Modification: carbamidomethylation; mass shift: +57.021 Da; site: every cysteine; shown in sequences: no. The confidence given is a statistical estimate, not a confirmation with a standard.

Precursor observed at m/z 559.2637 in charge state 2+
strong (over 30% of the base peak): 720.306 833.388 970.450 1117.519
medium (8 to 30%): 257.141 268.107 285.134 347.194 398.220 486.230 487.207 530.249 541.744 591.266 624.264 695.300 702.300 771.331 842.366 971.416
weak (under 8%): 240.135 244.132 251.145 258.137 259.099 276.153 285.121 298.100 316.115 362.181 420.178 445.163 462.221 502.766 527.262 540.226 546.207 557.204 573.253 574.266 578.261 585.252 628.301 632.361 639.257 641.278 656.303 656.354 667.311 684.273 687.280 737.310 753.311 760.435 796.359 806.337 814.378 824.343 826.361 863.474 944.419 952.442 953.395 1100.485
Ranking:
1. FHLEEDAEK, probability 99%
Modified residues: none | Calculated mass: 1116.5088 Da | Share of listed intensity explained: 72% | Bond coverage: 8 of 8 | Neutral mass: 1116.513 Da | Order not shown by the fragments: none
Peak identities: 276.153 is y2; 347.194 is y3; 462.221 is y4; 591.266 is y5; 720.306 is y6; 833.388 is y7; 970.450 is y8; 285.134 is b2; 398.220 is b3; 527.262 is b4; 656.303 is b5; 771.331 is b6; 842.366 is b7; 971.416 is b8; 573.253 is y5-H2O; 702.300 is y6-H2O; 952.442 is y8-H2O; 753.311 is b6-H2O; 953.395 is b8-H2O; 257.141 is a2; 814.378 is a7; 1117.519 is parent; 316.115 is int. EDA; 487.207 is int. LEED

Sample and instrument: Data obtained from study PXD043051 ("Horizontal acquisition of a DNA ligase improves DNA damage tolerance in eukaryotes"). The sample was taken from Adineta vaga. Sample details: material: whole animal soluble protein extract. Cleaved with trypsin. MS used: timsTOF Pro.